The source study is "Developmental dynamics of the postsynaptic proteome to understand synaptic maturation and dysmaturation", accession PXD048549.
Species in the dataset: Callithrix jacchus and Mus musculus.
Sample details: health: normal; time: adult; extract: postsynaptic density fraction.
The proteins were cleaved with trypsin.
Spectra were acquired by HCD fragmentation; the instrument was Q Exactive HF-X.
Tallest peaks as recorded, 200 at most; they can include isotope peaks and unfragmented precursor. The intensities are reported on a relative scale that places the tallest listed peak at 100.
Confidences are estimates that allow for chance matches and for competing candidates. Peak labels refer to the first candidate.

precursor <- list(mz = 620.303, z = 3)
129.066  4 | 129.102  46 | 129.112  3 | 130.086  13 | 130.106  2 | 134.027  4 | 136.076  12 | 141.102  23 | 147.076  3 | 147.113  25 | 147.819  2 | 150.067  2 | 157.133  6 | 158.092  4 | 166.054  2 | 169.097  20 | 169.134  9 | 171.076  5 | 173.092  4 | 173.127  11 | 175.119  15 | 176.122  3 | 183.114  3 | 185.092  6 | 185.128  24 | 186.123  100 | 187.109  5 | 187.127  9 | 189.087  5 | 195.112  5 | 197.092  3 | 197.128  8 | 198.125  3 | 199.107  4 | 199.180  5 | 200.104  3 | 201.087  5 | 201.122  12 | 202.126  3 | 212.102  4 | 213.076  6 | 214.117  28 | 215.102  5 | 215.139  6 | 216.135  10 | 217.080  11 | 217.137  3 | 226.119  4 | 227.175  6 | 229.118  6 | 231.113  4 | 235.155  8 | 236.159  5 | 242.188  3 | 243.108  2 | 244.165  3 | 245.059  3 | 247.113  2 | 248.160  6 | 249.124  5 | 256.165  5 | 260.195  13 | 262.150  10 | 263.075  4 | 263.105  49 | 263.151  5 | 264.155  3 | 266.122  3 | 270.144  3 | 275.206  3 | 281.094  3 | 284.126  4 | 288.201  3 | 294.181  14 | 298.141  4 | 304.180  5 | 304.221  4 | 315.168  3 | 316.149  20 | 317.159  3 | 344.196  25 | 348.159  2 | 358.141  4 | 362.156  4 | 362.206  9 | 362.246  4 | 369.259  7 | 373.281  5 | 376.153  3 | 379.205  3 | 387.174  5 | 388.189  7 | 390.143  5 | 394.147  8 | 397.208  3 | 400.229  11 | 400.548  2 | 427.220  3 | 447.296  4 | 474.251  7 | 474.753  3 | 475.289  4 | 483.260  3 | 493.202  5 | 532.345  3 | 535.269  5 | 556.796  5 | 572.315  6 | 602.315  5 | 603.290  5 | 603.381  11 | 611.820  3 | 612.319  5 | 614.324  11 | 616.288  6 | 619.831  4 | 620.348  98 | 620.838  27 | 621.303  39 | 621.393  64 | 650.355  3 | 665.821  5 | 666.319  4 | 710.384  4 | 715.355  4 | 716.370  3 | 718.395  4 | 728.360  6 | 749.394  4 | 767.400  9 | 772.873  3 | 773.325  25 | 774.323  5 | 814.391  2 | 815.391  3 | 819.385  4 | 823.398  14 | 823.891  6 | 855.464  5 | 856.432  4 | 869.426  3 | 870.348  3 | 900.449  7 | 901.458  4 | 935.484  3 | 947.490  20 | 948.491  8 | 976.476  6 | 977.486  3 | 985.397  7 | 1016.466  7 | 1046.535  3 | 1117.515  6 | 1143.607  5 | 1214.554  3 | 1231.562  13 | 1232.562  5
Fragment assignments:
147.113	y1+ +K
275.206	y2+ +K
362.246	y3+ +S
532.345	y5+ +GI
603.381	y6+ +A
718.395	y7+ +D
855.464	y8+ +H
1016.466	y9+ +C[Carboxymethyl]
1117.515	y10+ +T
1231.562	y11+ +N
616.288	y11++
665.821	y12++ +V
715.355	y13++ +V
772.873	y14++ +D
823.398	y15++ +T
214.117	b2+ +NV
315.168	b3+ +T
129.102	y1-H2O+
130.086	y1-NH3+
1214.554	y11-NH3+
814.391	y15-H2O++
197.092	b2-NH3+
298.141	b3-NH3+
186.123	a2+
316.149	int(VTD)
130.106	y1-H2O+ iso1
187.127	a2+ iso1
666.319	y12++ iso1
1232.562	y11+ iso1
Peptide: NVTDVVNTC[Carboxymethyl]HDAGISKK
Chance of being right: 0.99
Calculated mass: 1857.8891 Da; Intensity explained: 26%; Bond coverage: 14 of 16; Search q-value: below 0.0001; Precursor neutral mass: 1857.887 Da; Residues the ladder does not order: N1-V2, G13-I14